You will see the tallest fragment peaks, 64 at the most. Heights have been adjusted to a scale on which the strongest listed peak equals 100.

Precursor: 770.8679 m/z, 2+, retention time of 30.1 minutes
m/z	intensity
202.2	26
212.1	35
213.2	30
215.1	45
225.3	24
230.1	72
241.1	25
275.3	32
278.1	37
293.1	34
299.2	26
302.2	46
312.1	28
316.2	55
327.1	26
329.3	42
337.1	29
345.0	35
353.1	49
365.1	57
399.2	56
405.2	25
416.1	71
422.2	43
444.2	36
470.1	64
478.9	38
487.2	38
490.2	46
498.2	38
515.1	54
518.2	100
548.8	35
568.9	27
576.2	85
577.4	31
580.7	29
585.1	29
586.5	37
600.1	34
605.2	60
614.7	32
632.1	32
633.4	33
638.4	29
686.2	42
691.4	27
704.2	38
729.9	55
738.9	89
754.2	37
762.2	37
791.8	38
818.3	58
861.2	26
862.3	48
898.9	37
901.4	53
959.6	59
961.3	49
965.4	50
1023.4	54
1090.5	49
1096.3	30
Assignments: 278.1 [y2 +MK] | 365.1 [y3 +S] | 576.2 [y5 +PN] | 1023.4 [y9] | 580.7 [y10(2+) +H] | 518.2 [b5] | 605.2 [b6 +S] | 704.2 [b7 +V] | 818.3 [b8 +N] | 965.4 [b9 +M[Oxidation]] | 577.4 [y5 13C]
Rank 1: [Gln->pyro-Glu]-QIGVHSVNM[Oxidation]PNSMK [confident, 99%]
Modifications: cyclisation to pyroglutamate on the N-terminus and oxidation on M9; Formula: C64H105N19O21S2; Monoisotopic mass: 1539.7174 Da; Mass error: +2.5 ppm; Share of listed intensity explained: 22%; Bond coverage: 8 of 13; Source protein: Sporulation-specific transcriptional regulator GerR (gerR, O34549); Protein positions: 78-91; Taxon: Bacillus subtilis; Precursor neutral mass: 1539.721 Da

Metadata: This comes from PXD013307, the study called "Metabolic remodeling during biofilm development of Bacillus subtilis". The sample derives from Bacillus subtilis subsp. subtilis NCIB 3610 = ATCC 6051 = DSM 10. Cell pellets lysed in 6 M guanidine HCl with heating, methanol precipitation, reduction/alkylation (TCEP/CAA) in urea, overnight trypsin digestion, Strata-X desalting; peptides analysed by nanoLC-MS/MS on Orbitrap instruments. Experimental condition: strain: NCIB 3610; material: pellicle biofilm cells; time: 32 h. The sample was digested using trypsin. Fragmentation technique: HCD. Fragment tolerance: 0.5 m/z.